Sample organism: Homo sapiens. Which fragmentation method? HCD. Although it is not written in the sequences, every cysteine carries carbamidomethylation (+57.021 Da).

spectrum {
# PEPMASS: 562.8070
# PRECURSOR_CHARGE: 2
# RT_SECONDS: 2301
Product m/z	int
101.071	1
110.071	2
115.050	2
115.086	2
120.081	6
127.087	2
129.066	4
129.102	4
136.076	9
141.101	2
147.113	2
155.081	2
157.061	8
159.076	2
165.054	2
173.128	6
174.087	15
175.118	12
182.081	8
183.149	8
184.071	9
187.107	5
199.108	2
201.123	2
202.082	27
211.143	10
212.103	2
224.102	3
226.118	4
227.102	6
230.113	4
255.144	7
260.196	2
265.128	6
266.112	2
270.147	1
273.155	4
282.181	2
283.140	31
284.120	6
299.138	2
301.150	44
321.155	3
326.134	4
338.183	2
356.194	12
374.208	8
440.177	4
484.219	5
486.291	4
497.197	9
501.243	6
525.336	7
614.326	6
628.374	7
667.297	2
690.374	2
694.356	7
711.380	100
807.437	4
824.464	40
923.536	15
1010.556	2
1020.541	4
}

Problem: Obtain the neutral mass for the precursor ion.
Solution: The calculation (m/z − 1.00728) × 2 returns 1123.599 Da.

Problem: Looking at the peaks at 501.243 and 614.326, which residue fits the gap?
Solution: Gap of 113.083 observed, consistent with residue mass 113.084 for leucine or isoleucine (L/I).

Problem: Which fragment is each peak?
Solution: Y immonium (136.076) | a2 (174.087) | y1 (175.118) | int(LP-28) (183.149) | b2-18 (184.071) | int(SV) (187.107) | b2 (202.082) | int(LP) (211.143) | a3 (273.155) | b3-18 (283.140) | b3-17 (284.120) | b3 (301.150) | y2-17 (321.155) | y2 (338.183) | y5^2 (356.194) | int(PLY) (374.208) | y3-17 (484.219) | y3 (501.243) | y4 (614.326) | y5-17 (694.356) | y5 (711.380) | y6-17 (807.437) | y6 (824.464) | y7 (923.536) | y8 (1010.556)

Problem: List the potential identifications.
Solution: {"NSVLPLYYR": "99%"}